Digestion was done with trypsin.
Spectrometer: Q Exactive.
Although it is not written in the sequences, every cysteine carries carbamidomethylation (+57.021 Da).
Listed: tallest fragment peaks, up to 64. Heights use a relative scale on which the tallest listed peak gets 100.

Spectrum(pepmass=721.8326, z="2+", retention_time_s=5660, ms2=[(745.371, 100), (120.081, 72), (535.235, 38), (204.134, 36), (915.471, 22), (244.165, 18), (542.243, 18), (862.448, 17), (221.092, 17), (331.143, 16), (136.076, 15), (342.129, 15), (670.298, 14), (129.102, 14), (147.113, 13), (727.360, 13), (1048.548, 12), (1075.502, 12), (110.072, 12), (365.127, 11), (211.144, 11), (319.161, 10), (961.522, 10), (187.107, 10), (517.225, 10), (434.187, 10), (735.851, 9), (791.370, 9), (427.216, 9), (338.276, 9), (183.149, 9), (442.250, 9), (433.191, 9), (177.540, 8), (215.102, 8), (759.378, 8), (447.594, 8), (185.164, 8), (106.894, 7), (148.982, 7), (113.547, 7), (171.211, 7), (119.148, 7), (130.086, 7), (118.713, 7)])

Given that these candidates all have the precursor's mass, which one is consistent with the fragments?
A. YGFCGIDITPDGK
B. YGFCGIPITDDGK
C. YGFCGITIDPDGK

Best fit: B

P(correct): 99%
Assignments:
ion	m/z
y1	147.113
y2	204.134
y3	319.161
y4	434.187
y5	535.235
y7	745.371
y9	915.471
y10	1075.502
b2	221.092
y1-H2O	129.102
y1-NH3	130.086
y2-NH3	187.107
y5-H2O	517.225
y7-H2O	727.360
internal IP-CO	183.149
internal IP	211.144
internal CGI	331.143
internal GFC	365.127
internal PITD	427.216
internal PITDD	542.243
Imm-F	120.081
Imm-Y	136.076